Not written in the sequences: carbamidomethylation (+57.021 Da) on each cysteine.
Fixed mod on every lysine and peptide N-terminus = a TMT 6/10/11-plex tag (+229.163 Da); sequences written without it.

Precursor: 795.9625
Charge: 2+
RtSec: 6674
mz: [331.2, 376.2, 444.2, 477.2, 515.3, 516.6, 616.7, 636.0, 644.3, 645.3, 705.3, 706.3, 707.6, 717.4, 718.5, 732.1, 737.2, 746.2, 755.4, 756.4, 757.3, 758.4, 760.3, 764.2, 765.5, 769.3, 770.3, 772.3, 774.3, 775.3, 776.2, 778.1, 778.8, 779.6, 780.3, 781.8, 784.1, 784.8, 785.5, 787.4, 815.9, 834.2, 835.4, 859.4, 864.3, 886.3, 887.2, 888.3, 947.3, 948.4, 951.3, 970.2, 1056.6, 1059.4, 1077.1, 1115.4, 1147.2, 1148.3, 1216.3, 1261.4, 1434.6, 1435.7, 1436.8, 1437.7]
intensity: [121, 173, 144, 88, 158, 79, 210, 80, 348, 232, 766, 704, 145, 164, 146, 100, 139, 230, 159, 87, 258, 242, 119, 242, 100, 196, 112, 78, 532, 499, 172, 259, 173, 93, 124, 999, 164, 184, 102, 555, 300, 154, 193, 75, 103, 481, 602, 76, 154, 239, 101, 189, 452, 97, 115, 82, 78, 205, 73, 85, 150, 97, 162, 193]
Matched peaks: 376.2 y1 +K | 477.2 y2 +T | 705.3 y4 +PM | 834.2 y5 +E | 947.3 y6 +L | 331.2 b1 +T | 444.2 b2 +I | 515.3 b3 +A | 644.3 b4 +E | 757.3 b5 +L | 886.3 b6 +E | 1059.4 y7-17
Candidates:
1. TIAELEPMTK - 0.99
Modifications: only the fixed ones
Molecular formula: C65[13C]8H125N13[15N]2O21S
Monoisotopic mass: 1589.9104 Da
Mass error: +0.0 ppm
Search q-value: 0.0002
Source protein: V-set and immunoglobulin domain-containing protein 1 (VSIG1, Q86XK7)
Residues: 272-281
Residues the ladder does not order: P7-M8

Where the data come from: Organism(s): Homo sapiens. Recorded for this sample: run type: fraction series; material: hiPSC-derived pancreatic endocrine cells and adult pancreatic islets (mixed in TMT pool); extract: basic pH reversed-phase peptide fraction. The protease here was trypsin. Spectra were recorded on Orbitrap Fusion using CID fragmentation. MS2 resolution: low (0.5 m/z tolerance).